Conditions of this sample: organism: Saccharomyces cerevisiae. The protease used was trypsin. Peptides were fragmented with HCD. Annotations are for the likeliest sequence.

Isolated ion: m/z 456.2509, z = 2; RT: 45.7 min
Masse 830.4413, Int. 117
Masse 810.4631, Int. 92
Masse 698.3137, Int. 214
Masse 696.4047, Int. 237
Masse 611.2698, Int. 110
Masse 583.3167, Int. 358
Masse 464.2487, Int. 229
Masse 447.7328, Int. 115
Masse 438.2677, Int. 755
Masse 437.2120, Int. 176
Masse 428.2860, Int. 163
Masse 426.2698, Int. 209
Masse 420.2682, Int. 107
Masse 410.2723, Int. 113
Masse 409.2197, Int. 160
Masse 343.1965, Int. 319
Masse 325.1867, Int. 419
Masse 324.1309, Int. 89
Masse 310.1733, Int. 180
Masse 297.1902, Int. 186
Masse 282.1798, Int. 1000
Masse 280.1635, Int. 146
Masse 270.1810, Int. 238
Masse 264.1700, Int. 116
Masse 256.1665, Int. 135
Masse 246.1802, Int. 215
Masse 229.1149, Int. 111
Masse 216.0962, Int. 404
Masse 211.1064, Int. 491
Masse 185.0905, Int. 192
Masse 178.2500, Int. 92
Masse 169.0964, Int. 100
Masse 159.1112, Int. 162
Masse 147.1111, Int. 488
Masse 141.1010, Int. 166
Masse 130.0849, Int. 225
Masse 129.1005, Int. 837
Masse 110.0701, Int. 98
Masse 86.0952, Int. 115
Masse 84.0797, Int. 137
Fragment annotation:
  147.1111 y1 +K
  583.3167 y5
  696.4047 y6 +I
  216.0962 b2 +TN
  129.1005 y1-H2O
  130.0849 y1-NH3
  447.7328 prec-NH3²⁺
  324.1309 GEH internal
  437.2120 IGEH internal
  84.0797 imm(K-NH3)
  86.0952 imm(L/I)
  110.0701 imm(H)
Peptide call: TNIGEHIK
Confidence: 90%
Lower-ranked matches: -
Theoretical neutral mass: 910.4872 Da
Backbone bonds with an ion: 3 of 7
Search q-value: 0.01
Order taken from the database: T1-N2, G4-I7